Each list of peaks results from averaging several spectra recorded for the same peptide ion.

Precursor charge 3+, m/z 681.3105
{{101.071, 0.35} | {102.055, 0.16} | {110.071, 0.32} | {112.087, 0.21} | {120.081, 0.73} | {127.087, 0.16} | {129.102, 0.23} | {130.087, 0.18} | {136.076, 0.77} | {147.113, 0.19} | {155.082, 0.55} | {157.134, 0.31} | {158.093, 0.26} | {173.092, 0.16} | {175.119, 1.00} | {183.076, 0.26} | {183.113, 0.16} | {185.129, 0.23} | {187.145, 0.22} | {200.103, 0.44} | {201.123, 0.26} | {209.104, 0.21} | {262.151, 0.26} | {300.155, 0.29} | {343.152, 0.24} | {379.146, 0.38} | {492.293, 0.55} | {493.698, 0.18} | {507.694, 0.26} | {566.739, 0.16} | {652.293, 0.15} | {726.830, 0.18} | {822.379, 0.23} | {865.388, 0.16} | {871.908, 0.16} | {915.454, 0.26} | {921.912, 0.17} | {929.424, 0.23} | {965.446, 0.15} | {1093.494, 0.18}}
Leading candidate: AQNFEAVAQYQFDFGLR, carrying a potassium ion in place of a proton (+37.956 Da) at an undetermined site (0.90)
Fragment annotation: y1 +R (175.119); y4 +FGL (492.293); y15(2+) (921.912); b2 +AQ (200.103); y1-NH3 (158.093); b2-NH3 (183.076); int(EAV) (300.155); imm. Q (101.071); imm. E (102.055); imm. R-NH3 (112.087); imm. F (120.081); imm. Y (136.076)

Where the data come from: Sample organism: Escherichia coli. Peptides were fragmented with HCD.